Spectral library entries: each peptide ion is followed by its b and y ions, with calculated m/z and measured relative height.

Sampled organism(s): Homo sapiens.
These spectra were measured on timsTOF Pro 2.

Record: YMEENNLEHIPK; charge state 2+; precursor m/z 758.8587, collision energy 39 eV
295.1111 / 663 <b(2)>
424.1537 / 1000 <b(3)>
494.3085 / 475 <y(4)>
553.1963 / 387 <b(4)>
623.3511 / 288 <y(5)>
667.2392 / 750 <b(5)>
736.4352 / 913 <y(6)>
964.5211 / 938 <y(8)>
1093.5636 / 300 <y(9)>
1222.6062 / 600 <y(10)>
1273.5518 / 700 <b(10)>

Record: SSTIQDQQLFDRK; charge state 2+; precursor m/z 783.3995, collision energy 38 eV
303.2139 / 895 <y(2)>
389.2031 / 895 <b(4)>
565.3093 / 631 <y(4)>
632.2886 / 316 <b(6)>
678.3933 / 605 <y(5)>
806.4519 / 132 <y(6)>
888.4058 / 619 <b(8)>
934.5105 / 724 <y(7)>
1001.4898 / 842 <b(9)>
1049.5375 / 237 <y(8)>
1177.5961 / 1000 <y(9)>

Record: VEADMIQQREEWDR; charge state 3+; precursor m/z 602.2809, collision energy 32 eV
229.1183 / 358 <b(2)>
290.1459 / 448 <y(2)>
573.7679 / 423 <y(8)(2+)>
605.2678 / 234 <y(4)>
630.3100 / 293 <y(9)(2+)>
659.3069 / 303 <b(6)>
695.8303 / 716 <y(10)(2+)>
734.3104 / 259 <y(5)>
753.3437 / 323 <y(11)(2+)>
788.8622 / 741 <y(12)(2+)>
815.8619 / 413 <b(13)(2+)>
853.3835 / 1000 <y(13)(2+)>
1146.5287 / 139 <y(8)>
1329.6104 / 219 <b(11)>

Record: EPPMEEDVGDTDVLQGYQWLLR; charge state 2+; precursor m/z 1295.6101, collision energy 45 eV
584.2385 / 476 <b(5)>
715.4250 / 952 <y(5)>
927.3764 / 1000 <b(8)>
1063.5684 / 619 <y(8)>
1176.6525 / 778 <y(9)>
1315.4995 / 841 <b(12)>

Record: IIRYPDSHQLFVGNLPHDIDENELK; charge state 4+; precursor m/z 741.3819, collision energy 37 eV
260.1969 / 383 <y(2)>
383.2765 / 298 <b(3)>
491.7589 / 738 <b(8)(2+)>
503.2824 / 603 <y(4)>
546.3398 / 298 <b(4)>
555.7881 / 1000 <b(9)(2+)>
556.7646 / 546 <y(9)(2+)>
605.2910 / 560 <y(10)(2+)>
612.3302 / 794 <b(10)(2+)>
632.3250 / 440 <y(5)>
685.8644 / 525 <b(11)(2+)>
735.3986 / 440 <b(12)(2+)>
747.3519 / 908 <y(6)>
747.3652 / 638 <y(13)(2+)>
758.4196 / 652 <b(6)>
763.9094 / 177 <b(13)(2+)>
796.8994 / 511 <y(14)(2+)>
820.9308 / 887 <b(14)(2+)>
845.4516 / 518 <b(7)>
860.4360 / 71 <y(7)>
870.4336 / 496 <y(15)(2+)>
926.9756 / 404 <y(16)(2+)>
975.4630 / 418 <y(8)>
982.5105 / 738 <b(8)>
1112.5219 / 227 <y(9)>
1166.0977 / 255 <b(20)(2+)>
1209.5746 / 206 <y(10)>
1322.6587 / 376 <y(11)>
1352.1617 / 397 <b(23)(2+)>
1370.7216 / 270 <b(11)>
1493.7230 / 326 <y(13)>

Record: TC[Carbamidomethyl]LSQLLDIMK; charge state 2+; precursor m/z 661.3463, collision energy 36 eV
262.0856 / 635 <b(2)>
278.1533 / 1000 <y(2)>
391.2374 / 313 <y(3)>
462.2017 / 609 <b(4)>
506.2643 / 678 <y(4)>
619.3484 / 600 <y(5)>
703.3444 / 409 <b(6)>
732.4324 / 461 <y(6)>
947.5230 / 652 <y(8)>
1060.6071 / 548 <y(9)>

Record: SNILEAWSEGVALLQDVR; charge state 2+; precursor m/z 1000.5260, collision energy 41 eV
202.0822 / 985 <b(2)>
274.1874 / 1000 <y(2)>
315.1663 / 132 <b(3)>
428.2504 / 132 <b(4)>
517.2729 / 809 <y(4)>
557.2930 / 353 <b(5)>
628.3301 / 353 <b(6)>
630.3569 / 794 <y(5)>
743.4410 / 603 <y(6)>
814.4094 / 912 <b(7)>
814.4781 / 853 <y(7)>
901.4414 / 765 <b(8)>
913.5466 / 397 <y(8)>
970.5680 / 647 <y(9)>
1030.4840 / 500 <b(9)>
1087.5055 / 574 <b(10)>
1099.6106 / 294 <y(10)>
1186.5739 / 647 <b(11)>
1186.6426 / 500 <y(11)>
1257.6110 / 647 <b(12)>

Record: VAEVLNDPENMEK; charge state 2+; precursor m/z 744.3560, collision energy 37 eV
276.1554 / 562 <y(2)>
300.1554 / 430 <b(3)>
399.2238 / 579 <b(4)>
407.1959 / 702 <y(3)>
512.3079 / 412 <b(5)>
521.2388 / 491 <y(4)>
626.3508 / 1000 <b(6)>
650.2814 / 746 <y(5)>
747.3342 / 798 <y(6)>
862.3611 / 404 <y(7)>
976.4041 / 719 <y(8)>
1081.5160 / 324 <b(10)>
1089.4882 / 886 <y(9)>
1188.5565 / 553 <y(10)>
1317.5991 / 368 <y(11)>